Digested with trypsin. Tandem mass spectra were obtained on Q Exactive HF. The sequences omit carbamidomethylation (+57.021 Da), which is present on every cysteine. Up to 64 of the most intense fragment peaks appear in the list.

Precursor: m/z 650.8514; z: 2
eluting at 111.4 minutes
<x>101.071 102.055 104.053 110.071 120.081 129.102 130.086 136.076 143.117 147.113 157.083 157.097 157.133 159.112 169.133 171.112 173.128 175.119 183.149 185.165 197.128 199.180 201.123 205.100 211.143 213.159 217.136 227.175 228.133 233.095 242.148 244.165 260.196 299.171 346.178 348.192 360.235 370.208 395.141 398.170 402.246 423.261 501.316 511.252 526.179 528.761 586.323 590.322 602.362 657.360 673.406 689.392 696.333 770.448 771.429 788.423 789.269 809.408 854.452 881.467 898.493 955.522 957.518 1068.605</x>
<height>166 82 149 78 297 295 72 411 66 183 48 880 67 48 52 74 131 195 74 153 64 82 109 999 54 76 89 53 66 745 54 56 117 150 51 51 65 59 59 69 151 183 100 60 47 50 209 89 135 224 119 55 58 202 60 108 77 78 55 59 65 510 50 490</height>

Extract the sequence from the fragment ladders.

Given a precursor m/z of 650.8514 and a charge of 2+, the neutral mass equals 1299.688 Da.

Stepping through the y ions from the C-terminus, beginning from water plus a proton (19.018):
y1 147.113: +128.095 = K
y2 260.196: +113.083 = L/I
y3 423.261: +163.065 = Y
y4 586.323: +163.062 = Y
y5 657.360: +71.037 = A
y6 770.448: +113.088 = L/I
y7 898.493: +128.045 = Q
y8 955.522: +57.029 = G
y9 1068.605: +113.083 = L/I
Interval from the last y ion to the full peptide (MH+): 232.09 = perhaps M + T (order unknown)

b ions read from the N-terminal end; the starting point is a proton (1.007):
b2 233.095: +232.088 = perhaps M + T (order unknown)
b3 346.178: +113.083 = L/I

Combined: {232.088}LGQLAYYLK. These steps give only the mass of each gap. L = Leu or Ile.

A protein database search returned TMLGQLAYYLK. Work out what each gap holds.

- TM: calculated 232.088, observed 232.088
The whole peptide comes to 1299.690 Da, against 1299.688 measured.

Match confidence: 99%
Annotated peaks:
101.071	Q immonium
104.053	M immonium
129.102	y1-H2O
130.086	y1-NH3
136.076	Y immonium
143.117	internal-LG-CO
147.113	y1
171.112	internal-LG
205.100	a2
233.095	b2
242.148	internal-QL
260.196	y2
299.171	internal-LGQ
346.178	b3
348.192	internal-LAY
370.208	internal-GQLA
398.170	internal-AYY
423.261	y3
511.252	internal-LAYY
586.323	y4
657.360	y5
770.448	y6
881.467	y7-NH3
898.493	y7
955.522	y8
1068.605	y9